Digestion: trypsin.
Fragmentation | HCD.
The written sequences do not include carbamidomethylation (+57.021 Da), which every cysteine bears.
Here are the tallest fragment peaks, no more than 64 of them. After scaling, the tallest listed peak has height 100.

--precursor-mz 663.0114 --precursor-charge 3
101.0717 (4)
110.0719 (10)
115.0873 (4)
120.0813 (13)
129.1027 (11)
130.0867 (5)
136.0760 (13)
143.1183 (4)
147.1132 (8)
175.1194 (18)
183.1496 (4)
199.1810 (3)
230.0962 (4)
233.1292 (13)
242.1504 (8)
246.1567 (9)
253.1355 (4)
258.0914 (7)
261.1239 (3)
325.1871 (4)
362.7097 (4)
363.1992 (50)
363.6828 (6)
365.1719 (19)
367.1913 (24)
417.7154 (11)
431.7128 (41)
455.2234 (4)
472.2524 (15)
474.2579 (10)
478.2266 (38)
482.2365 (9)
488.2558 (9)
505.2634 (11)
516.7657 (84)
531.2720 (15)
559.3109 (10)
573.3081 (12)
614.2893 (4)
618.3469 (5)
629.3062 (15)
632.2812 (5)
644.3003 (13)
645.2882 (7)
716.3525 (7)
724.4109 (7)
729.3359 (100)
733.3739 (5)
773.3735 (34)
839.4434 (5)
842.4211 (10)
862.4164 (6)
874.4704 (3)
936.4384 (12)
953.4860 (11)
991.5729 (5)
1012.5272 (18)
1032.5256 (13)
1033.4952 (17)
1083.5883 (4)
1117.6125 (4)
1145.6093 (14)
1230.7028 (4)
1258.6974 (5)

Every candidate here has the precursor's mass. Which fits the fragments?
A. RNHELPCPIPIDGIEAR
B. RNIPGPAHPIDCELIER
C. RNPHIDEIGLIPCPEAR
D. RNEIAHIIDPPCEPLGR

RNPHIDEIGLIPCPEAR, option C.

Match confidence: 99%
Interpreted peaks:
imm H: 110.0719
y(1): 175.1194
internal-PC-CO: 230.0962
y(2): 246.1567
b(4)++: 253.1355
internal-PC: 258.0914
y(6)++: 365.1719
b(6)++: 367.1913
b(7)++: 431.7128
y(4)-NH3: 455.2234
y(4): 472.2524
b(8)++: 488.2558
b(4): 505.2634
b(9)++: 516.7657
b(10)++: 573.3081
b(5): 618.3469
y(5): 632.2812
b(6)-NH3: 716.3525
y(6): 729.3359
b(6): 733.3739
y(7): 842.4211
b(7): 862.4164
y(9): 1012.5272
b(9): 1032.5256
a(10): 1117.6125
b(10): 1145.6093
a(11): 1230.7028
b(11): 1258.6974